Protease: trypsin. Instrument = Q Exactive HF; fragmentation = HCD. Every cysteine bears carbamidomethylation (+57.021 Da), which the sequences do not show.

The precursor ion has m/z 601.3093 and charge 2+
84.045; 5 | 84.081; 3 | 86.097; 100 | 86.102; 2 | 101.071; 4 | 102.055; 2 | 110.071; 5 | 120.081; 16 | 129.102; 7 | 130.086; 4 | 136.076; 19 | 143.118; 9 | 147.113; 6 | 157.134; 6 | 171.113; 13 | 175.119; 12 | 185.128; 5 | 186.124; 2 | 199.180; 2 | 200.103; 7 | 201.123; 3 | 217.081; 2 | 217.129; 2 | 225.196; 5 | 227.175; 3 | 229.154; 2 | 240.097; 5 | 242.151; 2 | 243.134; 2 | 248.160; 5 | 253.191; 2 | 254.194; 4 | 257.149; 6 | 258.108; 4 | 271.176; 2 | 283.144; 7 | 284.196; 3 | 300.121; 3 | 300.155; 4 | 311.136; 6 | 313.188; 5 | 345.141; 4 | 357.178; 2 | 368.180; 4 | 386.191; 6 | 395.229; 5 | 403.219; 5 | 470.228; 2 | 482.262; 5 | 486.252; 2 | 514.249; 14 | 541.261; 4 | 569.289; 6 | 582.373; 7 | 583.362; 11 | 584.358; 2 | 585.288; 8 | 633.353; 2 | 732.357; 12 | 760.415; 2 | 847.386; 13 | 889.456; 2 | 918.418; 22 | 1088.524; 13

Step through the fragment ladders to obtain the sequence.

Precursor m/z = 601.3093, charge = 2+, neutral mass = 1200.604 Da.

From a start of water plus a proton (19.018), the y ions read from the C-terminal end:
y1 147.113: +128.095 = K
y2 248.160: +101.047 = T
y3 395.229: +147.069 = F
y4 482.262: +87.033 = S
y5 569.289: +87.027 = S
y6 732.357: +163.068 = Y
y7 847.386: +115.029 = D
y8 918.418: +71.032 = A
y10 1088.524: +170.106 = perhaps A + V, or G + L/I (order unknown)
MH+ - last y ion: 113.09 = L/I

The b ladder begins at 1.007 (a proton) and is read from the N-terminus:
b2 171.113: +170.106 = perhaps A + V, or G + L/I (order unknown)
b3 284.196: +113.083 = L/I

b 171.113 plus y 1088.524 differs from the neutral mass plus two protons by 57.02 = G

For the matched peptide, IGIADYSSFTK, the calculated mass is 1200.603 Da. The mass differences alone cannot distinguish L from I.

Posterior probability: 0.99
Fragment ions: 147.113: y1; 248.160: y2; 395.229: y3; 482.262: y4; 569.289: y5; 732.357: y6; 847.386: y7; 918.418: y8; 1088.524: y10; 171.113: b2; 284.196: b3; 129.102: y1-H2O; 130.086: y1-NH3; 143.118: a2; 157.134: internal IA-CO; 185.128: internal IA; 242.151: internal GIA; 300.155: internal IAD; 357.178: internal GIAD; 84.081: imm. K-NH3; 86.097: imm. L/I; 120.081: imm. F; 136.076: imm. Y